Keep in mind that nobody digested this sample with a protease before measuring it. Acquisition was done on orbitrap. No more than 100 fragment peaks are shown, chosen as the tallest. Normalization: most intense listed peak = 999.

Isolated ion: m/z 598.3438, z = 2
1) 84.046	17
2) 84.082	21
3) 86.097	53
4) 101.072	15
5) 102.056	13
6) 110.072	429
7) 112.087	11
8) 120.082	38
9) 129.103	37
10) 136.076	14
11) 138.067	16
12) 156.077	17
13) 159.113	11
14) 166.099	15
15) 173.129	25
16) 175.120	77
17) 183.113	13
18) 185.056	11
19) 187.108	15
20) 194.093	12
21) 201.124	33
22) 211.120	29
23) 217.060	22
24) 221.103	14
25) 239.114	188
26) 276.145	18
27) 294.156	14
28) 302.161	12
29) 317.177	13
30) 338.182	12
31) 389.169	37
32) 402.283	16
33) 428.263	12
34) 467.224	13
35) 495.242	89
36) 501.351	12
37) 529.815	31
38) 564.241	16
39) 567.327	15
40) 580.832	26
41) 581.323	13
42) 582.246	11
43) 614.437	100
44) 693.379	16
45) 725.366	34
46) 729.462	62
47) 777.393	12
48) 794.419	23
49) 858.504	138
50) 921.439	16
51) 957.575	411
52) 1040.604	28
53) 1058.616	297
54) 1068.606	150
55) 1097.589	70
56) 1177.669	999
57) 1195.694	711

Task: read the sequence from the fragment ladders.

At charge 2+, a precursor m/z of 598.3438 gives a neutral mass of 1194.673 Da.

y-ion series, C-terminus onward, starting at 19.018 (water plus a proton):
y1 175.120: +156.102 = R
y3 402.283: +227.163 = a gap that fits K + V (order open)
y4 501.351: +99.068 = V
y5 614.437: +113.086 = L/I
y6 729.462: +115.025 = D
y7 858.504: +129.042 = E
y8 957.575: +99.071 = V
y9 1058.616: +101.041 = T
Difference between MH+ and the last y ion: 137.06 = H

b-ion ladder, read starting at the N-terminus, from a single proton (1.007):
b2 239.114: +238.107 = a gap that fits H + T (order open)
b3 338.182: +99.068 = V
b4 467.224: +129.042 = E
b5 582.246: +115.022 = D

These singly charged ions give only part of the sequence: HTVEDLV[227.163 Da]R. Each L may be isoleucine.

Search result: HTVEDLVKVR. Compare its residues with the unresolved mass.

Gap 227.163 -> KV (227.163)
Peptide mass: 1194.672 Da (calculated).

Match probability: 99%
Assigned peaks: 84.046 immonium E-H2O, 84.082 immonium K-NH3, 86.097 immonium L/I, 102.056 immonium E, 110.072 immonium H, 112.087 immonium R-NH3, 173.129 internal TV-CO, 175.120 y1, 183.113 internal TV-H2O, 201.124 internal TV, 211.120 a2, 221.103 b2-H2O, 239.114 b2, 338.182 b3, 402.283 y3, 467.224 b4, 501.351 y4, 529.815 y9(2+), 564.241 b5-H2O, 582.246 b5, 614.437 y5, 729.462 y6, 858.504 y7, 957.575 y8, 1040.604 y9-H2O, 1058.616 y9